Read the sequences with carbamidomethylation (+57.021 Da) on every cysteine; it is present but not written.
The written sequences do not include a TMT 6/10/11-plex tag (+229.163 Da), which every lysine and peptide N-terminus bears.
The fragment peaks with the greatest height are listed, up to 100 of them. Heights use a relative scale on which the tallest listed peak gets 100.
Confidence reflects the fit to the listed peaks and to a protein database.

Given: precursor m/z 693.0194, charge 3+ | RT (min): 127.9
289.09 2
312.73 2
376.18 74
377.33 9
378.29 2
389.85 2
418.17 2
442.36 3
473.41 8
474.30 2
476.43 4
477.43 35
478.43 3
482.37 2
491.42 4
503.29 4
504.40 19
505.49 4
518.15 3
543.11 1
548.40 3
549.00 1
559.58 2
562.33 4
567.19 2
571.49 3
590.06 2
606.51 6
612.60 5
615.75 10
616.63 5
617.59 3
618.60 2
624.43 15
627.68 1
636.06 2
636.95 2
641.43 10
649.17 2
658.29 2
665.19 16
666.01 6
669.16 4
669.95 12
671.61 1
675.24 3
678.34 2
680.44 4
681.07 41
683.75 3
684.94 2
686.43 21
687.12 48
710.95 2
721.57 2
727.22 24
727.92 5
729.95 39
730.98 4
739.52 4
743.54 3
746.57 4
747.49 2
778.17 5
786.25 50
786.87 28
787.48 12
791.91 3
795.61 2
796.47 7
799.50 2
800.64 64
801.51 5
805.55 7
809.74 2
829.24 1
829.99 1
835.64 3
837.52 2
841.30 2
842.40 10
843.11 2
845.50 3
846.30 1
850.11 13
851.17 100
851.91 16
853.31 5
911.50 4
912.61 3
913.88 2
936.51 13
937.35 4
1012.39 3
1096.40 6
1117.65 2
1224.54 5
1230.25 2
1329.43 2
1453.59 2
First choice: VITDFMCQGGDFTK
Conf.: very strong
Modifications: only the fixed ones | Share of listed intensity explained: 51% | Backbone bonds with an ion: 10 of 13 | Organism: Sparus aurata
What each peak is:
  376.18 y1+
  377.33 y1+ isotope
  442.36 b2+
  477.43 y2+
  478.43 y2+ isotope
  491.42 y7++
  571.49 y8++
  606.51 y3-H2O+
  624.43 y3+
  641.43 b9++
  669.95 b10++
  687.12 p-H2O+++
  727.22 b11++
  739.52 y4+
  796.47 y5+
  800.64 b12++
  805.55 b5+
  842.40 b13-H2O++
  851.17 b13++
  936.51 b6+
  937.35 b6+ isotope
  1224.54 b8+
  1453.59 b11+

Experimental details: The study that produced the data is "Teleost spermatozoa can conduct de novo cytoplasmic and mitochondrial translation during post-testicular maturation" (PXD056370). The material is from Sparus aurata. Proteins were subjected to digestion with trypsin. Dissociation method: CID. Fragment masses are of low resolution, good to about 0.5 m/z.